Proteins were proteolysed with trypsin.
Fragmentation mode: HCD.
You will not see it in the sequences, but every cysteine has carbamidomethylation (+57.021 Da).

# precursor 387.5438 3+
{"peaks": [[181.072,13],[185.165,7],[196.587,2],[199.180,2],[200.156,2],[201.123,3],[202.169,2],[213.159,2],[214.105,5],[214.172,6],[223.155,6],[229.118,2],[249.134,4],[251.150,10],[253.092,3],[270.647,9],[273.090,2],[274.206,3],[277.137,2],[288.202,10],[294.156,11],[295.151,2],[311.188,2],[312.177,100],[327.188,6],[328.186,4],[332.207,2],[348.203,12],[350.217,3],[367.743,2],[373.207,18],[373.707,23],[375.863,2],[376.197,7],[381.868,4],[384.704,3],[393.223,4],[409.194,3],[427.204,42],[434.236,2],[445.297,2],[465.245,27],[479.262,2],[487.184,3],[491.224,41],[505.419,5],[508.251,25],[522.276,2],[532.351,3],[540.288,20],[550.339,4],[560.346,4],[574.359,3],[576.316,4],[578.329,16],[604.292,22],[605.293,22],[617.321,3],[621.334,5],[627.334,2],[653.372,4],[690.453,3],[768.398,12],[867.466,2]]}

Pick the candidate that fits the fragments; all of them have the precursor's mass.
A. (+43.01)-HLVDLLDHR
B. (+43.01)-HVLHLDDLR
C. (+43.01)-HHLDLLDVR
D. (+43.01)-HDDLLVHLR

Option: A; peptide: (+43.01)-HLVDLLDHR.

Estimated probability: 99%
Fragment matches:
181.072	b1
185.165	int LV-28
201.123	int DL-28
213.159	int LV
214.105	y3^2+
229.118	int DL
253.092	int DH
270.647	y4^2+
294.156	b2
295.151	y2-17
312.177	y2
327.188	y5^2+
328.186	int LVD
381.868	precursor-17^3+
384.704	y6^2+
393.223	b3
409.194	y3-18
427.204	y3
434.236	y7^2+
479.262	int LLDH
508.251	b4
522.276	y4-18
540.288	y4
621.334	b5
653.372	y5
768.398	y6
867.466	y7